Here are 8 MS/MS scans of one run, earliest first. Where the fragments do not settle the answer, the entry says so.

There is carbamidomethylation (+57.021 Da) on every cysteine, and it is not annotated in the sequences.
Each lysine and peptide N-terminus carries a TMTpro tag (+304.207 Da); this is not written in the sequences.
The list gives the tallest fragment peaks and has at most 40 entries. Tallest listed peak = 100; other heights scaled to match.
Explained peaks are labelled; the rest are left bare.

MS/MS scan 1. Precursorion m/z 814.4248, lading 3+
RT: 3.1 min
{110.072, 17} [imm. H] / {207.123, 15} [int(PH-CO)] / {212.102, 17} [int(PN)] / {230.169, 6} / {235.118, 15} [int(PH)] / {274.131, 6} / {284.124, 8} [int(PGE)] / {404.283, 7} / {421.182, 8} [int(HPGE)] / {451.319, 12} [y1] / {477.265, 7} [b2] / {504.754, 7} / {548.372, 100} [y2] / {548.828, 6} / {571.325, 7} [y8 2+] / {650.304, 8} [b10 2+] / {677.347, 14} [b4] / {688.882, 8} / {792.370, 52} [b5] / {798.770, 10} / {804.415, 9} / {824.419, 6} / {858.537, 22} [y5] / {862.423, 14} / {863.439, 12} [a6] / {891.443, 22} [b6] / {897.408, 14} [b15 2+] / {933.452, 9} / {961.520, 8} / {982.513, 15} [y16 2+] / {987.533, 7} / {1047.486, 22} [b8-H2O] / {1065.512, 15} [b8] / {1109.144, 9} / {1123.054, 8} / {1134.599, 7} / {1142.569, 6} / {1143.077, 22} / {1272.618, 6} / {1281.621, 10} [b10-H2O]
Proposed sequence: GDEADVSSPHPGEPNVPK at M+1
Confidence in the match: near certain
Calculated mass: 2439.2527 Da; Backbone bonds with an ion: 10 of 17; From protein: Inositol 1,4,5-triphosphate receptor associated 1 (IRAG1, Q9Y6F6)

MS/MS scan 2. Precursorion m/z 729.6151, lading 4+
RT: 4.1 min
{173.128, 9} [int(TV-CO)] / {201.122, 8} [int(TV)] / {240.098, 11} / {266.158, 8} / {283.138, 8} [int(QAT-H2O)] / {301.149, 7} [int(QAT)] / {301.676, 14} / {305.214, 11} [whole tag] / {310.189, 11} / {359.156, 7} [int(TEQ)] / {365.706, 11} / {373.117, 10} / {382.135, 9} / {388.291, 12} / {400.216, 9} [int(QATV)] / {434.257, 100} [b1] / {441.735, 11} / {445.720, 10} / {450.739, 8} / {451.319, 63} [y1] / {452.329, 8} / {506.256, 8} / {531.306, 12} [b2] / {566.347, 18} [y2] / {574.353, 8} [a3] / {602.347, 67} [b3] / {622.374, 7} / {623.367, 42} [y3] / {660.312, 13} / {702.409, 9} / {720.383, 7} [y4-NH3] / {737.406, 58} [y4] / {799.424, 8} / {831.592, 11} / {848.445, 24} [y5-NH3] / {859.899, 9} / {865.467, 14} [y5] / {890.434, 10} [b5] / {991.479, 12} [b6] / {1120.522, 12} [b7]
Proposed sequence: EPAQCTEQATVDTNSLQNGDK at M+1
Confidence in the match: near certain
Calculated mass: 2913.4271 Da; Backbone bonds with an ion: 11 of 20; From protein: Breast carcinoma-amplified sequence 1 (BCAS1, O75363)

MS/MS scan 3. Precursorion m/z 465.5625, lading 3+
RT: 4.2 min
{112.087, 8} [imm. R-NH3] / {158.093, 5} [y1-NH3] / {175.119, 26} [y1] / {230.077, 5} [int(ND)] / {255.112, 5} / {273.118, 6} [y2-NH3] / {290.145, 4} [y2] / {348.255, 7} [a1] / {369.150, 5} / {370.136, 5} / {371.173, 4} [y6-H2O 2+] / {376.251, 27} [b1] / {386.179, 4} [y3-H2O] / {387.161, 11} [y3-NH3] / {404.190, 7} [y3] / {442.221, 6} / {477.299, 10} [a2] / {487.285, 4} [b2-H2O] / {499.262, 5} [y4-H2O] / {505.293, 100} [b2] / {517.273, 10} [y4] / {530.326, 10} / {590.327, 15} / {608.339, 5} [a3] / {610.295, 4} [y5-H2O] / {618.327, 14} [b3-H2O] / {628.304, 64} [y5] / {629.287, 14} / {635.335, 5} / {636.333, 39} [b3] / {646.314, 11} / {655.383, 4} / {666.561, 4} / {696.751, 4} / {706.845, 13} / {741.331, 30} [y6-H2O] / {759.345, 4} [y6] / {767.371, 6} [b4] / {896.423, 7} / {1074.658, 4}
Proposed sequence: AEMME(-18.01)LNDR
Confidence in the match: likely

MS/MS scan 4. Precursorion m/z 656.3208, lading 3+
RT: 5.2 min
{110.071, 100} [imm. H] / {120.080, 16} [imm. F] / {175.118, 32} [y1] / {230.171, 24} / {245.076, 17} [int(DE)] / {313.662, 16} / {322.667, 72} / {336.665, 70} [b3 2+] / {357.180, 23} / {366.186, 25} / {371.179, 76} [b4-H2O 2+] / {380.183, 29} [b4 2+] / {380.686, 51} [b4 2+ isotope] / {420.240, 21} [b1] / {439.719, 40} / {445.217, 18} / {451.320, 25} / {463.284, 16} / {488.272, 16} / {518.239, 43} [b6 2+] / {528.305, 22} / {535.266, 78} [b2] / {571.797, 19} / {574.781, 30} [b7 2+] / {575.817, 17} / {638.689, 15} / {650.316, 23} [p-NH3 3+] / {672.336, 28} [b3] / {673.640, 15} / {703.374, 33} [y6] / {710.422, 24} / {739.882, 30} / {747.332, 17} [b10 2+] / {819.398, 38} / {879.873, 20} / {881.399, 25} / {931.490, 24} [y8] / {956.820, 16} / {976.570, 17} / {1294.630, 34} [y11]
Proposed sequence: DDHSFELDETALNR at M+1
Confidence in the match: near certain
Calculated mass: 1964.9400 Da; Backbone bonds with an ion: 9 of 13; From protein: Atlastin-1 (ATL1, Q8WXF7)

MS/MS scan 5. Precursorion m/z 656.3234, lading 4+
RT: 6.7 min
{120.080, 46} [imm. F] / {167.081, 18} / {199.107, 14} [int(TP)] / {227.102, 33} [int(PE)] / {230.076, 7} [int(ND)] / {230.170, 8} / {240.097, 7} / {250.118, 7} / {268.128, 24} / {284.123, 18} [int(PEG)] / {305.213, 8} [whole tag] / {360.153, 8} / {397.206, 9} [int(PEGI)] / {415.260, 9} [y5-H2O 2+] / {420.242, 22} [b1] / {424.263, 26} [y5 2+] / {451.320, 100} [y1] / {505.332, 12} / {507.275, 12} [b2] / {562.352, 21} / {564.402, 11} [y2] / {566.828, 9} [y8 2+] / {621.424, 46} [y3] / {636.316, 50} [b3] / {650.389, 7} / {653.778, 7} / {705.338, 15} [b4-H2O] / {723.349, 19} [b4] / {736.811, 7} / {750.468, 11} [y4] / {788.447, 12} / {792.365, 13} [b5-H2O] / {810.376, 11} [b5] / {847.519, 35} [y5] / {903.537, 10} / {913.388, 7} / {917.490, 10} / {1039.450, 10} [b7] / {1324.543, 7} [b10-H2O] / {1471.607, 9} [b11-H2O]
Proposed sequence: DSESSNDDTSFPSTPEGIK at M+1
Confidence in the match: near certain
Calculated mass: 2620.2637 Da; Backbone bonds with an ion: 12 of 18; From protein: Reticulon-4 (RTN4, Q9NQC3)

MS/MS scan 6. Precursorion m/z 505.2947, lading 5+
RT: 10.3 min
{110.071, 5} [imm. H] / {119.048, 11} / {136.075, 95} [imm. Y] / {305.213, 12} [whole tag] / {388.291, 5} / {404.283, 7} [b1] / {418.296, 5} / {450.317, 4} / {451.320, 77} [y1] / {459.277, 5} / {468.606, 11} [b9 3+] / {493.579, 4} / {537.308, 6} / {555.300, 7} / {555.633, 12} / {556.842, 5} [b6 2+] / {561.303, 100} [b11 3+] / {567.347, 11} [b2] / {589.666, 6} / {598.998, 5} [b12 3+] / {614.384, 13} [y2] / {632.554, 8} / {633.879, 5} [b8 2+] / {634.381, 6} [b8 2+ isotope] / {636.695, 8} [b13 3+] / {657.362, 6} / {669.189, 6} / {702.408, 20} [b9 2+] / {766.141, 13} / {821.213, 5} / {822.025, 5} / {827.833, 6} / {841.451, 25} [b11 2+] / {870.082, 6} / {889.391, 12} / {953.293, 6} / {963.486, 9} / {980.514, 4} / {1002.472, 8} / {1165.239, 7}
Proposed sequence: VYLLYRPGHYDILYK at M+1
Confidence in the match: near certain
Calculated mass: 2520.4390 Da; Backbone bonds with an ion: 9 of 14; From protein: Ubiquitin thioesterase OTUB1 (OTUB1, Q96FW1)

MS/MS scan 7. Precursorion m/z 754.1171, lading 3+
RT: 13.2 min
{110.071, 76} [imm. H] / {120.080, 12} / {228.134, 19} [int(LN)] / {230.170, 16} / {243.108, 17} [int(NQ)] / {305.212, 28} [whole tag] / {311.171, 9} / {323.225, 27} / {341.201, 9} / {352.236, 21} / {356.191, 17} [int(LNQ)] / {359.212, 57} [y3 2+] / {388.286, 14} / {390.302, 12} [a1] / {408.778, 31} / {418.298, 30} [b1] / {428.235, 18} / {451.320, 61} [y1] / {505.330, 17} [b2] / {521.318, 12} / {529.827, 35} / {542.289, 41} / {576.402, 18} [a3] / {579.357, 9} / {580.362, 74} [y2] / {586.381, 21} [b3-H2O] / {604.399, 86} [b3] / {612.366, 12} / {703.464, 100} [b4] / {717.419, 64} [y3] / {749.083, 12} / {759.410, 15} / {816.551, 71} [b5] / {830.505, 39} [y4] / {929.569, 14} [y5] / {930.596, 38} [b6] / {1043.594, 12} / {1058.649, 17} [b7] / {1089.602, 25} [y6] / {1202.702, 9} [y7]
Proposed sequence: LSVVLNQLCVLHEK
Confidence in the match: near certain
Calculated mass: 2259.3270 Da; Backbone bonds with an ion: 13 of 13; From protein: Albumin (ALB, P02768)

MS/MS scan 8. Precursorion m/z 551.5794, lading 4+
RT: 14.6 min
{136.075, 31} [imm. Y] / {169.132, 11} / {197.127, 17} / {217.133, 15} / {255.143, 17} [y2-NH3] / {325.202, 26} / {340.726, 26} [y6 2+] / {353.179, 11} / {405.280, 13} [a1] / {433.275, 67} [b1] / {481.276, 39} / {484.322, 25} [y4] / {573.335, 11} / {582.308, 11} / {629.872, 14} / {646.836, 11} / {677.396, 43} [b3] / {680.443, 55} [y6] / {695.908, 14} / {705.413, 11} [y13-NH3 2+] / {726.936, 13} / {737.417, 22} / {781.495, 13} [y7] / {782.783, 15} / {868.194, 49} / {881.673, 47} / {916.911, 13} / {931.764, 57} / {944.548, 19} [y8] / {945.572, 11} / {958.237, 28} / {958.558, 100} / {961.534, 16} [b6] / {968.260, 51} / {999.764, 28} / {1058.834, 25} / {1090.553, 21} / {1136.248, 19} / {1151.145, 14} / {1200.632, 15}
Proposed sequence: QPFVQGLALYTPVVLPR at M+1
Confidence in the match: very likely
Calculated mass: 2201.2897 Da; Backbone bonds with an ion: 7 of 16; From protein: Angiotensinogen (AGT, P01019)

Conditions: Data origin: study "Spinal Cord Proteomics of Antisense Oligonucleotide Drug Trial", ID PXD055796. The sample was prepared from Homo sapiens. Sample details: run type: fraction series; material: spinal cord tissue; extract: high-pH reversed-phase peptide fraction; fraction: 43. Digestion of the proteins employed trypsin. Fragmentation: HCD; instrument: Orbitrap Astral.